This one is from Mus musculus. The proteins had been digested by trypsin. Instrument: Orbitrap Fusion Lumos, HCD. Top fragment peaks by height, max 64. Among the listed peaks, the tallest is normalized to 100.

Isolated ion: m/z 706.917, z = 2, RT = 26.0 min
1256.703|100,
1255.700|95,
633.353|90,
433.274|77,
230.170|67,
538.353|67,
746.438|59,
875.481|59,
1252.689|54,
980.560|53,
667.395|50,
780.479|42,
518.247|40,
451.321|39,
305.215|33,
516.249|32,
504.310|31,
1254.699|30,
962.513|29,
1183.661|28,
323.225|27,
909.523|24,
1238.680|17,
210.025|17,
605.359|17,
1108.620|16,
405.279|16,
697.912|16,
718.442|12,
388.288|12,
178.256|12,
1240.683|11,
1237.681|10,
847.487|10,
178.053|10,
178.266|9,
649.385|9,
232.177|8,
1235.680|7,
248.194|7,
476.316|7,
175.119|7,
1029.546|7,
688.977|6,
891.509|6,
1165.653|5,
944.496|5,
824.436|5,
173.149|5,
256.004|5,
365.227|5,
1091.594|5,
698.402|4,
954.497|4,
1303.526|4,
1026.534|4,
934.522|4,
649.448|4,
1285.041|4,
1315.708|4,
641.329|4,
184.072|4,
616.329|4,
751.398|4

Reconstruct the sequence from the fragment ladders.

With a charge of 2+, the precursor at m/z 706.917 amounts to 1411.819 Da as a neutral molecule.

Beginning at water plus a proton (19.018), read the y ions from the C-terminus:
y1 451.321: +432.303 = K(+304.21)
y2 538.353: +87.032 = S
y3 667.395: +129.042 = E
y4 780.479: +113.084 = L/I
y5 909.523: +129.044 = E
y6 980.560: +71.037 = A
Beyond the last y ion, up to the whole peptide (MH+): 432.27 = Q with the terminal +304.21

b series | from N-terminus | start H+ (1.007):
b1 433.274: +432.267 = Q with the terminal +304.21
b2 504.310: +71.036 = A
b3 633.353: +129.043 = E
b4 746.438: +113.085 = L/I
b5 875.481: +129.043 = E
b6 962.513: +87.032 = S
Subtract the last b ion from the whole peptide (MH+, less water): 432.30 = K(+304.21)

The spectrum is assigned to [TMTpro]-QAEIESK[TMTpro], calculated mass 1411.817 Da. The ladders do not distinguish L from I.

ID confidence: 0.99
Peak annotations:
305.215,intact tag
405.279,a(1)
433.274,b(1)
451.321,y(1)
476.316,a(2)
504.310,b(2)
538.353,y(2)
605.359,a(3)
616.329,b(3)-NH3
633.353,b(3)
649.385,y(3)-H2O
667.395,y(3)
697.912,parent-H2O^2
698.402,parent-NH3^2
718.442,a(4)
746.438,b(4)
780.479,y(4)
847.487,a(5)
875.481,b(5)
891.509,y(5)-H2O
909.523,y(5)
934.522,a(6)
944.496,b(6)-H2O
962.513,b(6)
980.560,y(6)